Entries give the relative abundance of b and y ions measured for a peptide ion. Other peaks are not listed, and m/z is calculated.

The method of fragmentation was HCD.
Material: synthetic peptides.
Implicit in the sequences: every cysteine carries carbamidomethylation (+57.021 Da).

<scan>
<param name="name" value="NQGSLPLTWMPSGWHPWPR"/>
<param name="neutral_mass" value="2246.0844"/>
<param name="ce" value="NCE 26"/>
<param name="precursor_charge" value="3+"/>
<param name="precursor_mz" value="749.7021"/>
<productMz>1537.716 1436.668 1250.589 1128.551 1119.548 1022.495 1002.999 997.510 974.488 935.464 930.972 878.442 874.430 825.904 811.431 769.362 718.838 710.383 692.363 625.798 560.278 555.304 500.246 387.162 346.685 300.130 272.172 243.109 175.119</productMz>
<height>1 2 6 1 29 2 56 2 6 2 11 2 100 3 2 11 6 1 5 8 16 14 6 9 1 7 5 33 2</height>
<ion>"y12" "y11" "y10" "b10" "y9" "y8" "y17^2" "b9" "y16^2" "y7" "y15^2" "y6" "y14^2" "y13^2" "b8" "y12^2" "y11^2" "b7" "y5" "y10^2" "y9^2" "y4" "b5" "b4" "y5^2" "b3" "y2" "b2" "y1"</ion>
</scan>

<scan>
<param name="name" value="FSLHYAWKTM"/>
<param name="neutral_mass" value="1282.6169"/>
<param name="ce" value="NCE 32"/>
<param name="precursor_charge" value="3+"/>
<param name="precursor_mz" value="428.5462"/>
<productMz>936.440 799.381 648.314 636.317 568.781 565.280 525.266 485.251 468.723 379.201 251.106 235.108 150.058</productMz>
<height>9 24 5 22 12 13 4 27 42 46 100 20 64</height>
<ion>"y7" "y6" "b5" "y5" "y9^2" "y4" "y8^2" "b4" "y7^2" "y3" "y2" "b2" "y1"</ion>
</scan>

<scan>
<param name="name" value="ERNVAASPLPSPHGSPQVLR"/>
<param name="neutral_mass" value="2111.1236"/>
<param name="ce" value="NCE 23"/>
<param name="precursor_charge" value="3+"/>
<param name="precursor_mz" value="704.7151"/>
<productMz>1174.633 1122.590 1077.580 990.548 938.505 913.997 756.436 750.881 736.404 728.369 707.365 692.888 678.855 612.383 587.820 561.799 495.778 469.756 447.251 413.214 175.119</productMz>
<height>16 21 5 17 66 3 19 11 5 15 9 12 20 3 100 4 48 3 3 11 5</height>
<ion>"y11" "b11" "y10" "y9" "b9" "y18^2" "y7" "b15^2" "y14^2" "b7" "b14^2" "y13^2" "b13^2" "y5" "y11^2" "b11^2" "y9^2" "b9^2" "y8^2" "b8^2" "y1"</ion>
</scan>